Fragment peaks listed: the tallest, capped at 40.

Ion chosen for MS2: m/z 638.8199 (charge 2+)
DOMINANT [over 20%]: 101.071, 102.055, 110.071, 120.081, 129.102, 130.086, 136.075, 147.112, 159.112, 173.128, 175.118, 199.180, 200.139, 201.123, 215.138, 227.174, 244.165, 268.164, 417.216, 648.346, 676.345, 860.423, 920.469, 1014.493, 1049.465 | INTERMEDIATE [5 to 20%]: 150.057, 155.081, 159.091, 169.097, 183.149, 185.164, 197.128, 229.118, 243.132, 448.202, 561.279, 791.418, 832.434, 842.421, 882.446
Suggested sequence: YRDQIPSPGLM, probability 0.75
Annotated peaks:
| m/z | ion |
|---|---|
| 136.075 | Imm-Y |
| 417.216 | y4 |
| 860.423 | b7 |
| 676.345 | b5 |
| 1014.493 | b9 |
| 648.346 | a5 |
| 101.071 | Imm-Q |
| 268.164 | PGL internal |
| 150.057 | y1 |
| 842.421 | b7-H2O |
| 832.434 | a7 |

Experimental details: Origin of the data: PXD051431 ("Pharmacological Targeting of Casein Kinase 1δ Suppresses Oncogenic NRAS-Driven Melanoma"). Species of origin: Homo sapiens. Enzyme used for proteolysis: trypsin. The spectra come from Q Exactive, and fragmentation was by HCD.